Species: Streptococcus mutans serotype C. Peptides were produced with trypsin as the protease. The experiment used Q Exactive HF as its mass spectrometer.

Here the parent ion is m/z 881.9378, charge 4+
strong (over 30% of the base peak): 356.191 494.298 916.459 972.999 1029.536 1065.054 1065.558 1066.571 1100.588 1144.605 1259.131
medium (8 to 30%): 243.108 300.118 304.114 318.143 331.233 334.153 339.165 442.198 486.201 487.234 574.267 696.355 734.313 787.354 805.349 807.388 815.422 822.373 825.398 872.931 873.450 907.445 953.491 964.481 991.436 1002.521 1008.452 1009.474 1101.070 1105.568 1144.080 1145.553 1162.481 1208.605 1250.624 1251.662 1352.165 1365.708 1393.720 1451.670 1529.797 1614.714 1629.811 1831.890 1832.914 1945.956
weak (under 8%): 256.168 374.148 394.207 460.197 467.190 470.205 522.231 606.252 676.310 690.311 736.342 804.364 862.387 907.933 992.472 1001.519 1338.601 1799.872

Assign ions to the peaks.
331.23  y3 +LAK
494.30  y4 +Y
696.36  y6 +SD
825.40  y7 +E
953.49  y8 +K
1066.57  y9 +I
1365.71  y12 +NGK
1629.81  y14 +TY
815.42  y14(2+)
872.93  y15(2+) +D
1831.89  y16 +S
916.46  y16(2+)
973.00  y17(2+) +L
1029.54  y18(2+) +I
1065.05  y19(2+) +A
1100.59  y20(2+) +A
1144.08  y21(2+) +S
1208.61  y22(2+) +E
1259.13  y23(2+) +T
1352.17  y24(2+) +W
356.19  b3 +LNQ
487.23  b4 +M
574.27  b5 +S
822.37  b7 +TF
1008.45  b8 +W
807.39  y7-H2O
907.45  y16-H2O(2+)
907.93  y16-NH3(2+)
964.48  y17-NH3(2+)
1250.62  y23-NH3(2+)
339.17  b3-NH3
470.21  b4-NH3
804.36  b7-H2O
805.35  b7-NH3
991.44  b8-NH3
243.11  int. NQ
304.11  int. SDT
334.15  int. FW
374.15  int. NQM
467.19  int. MSTF
522.23  int. STFW
1065.56  y19(2+) iso1

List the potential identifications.
LNQMSTFWTESAAILSDTYNGKIKESDYLAK 99%

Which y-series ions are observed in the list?
y3, y4, y6, y7, y8, y9, y12, y14, y15, y16, y17, y18, y19, y20, y21, y22, y23 and y24.

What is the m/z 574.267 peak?
m/z 574.267 is b5: the first 5 residues (LNQMS), charge 1+.

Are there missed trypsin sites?
2 missed: after K22 and K24.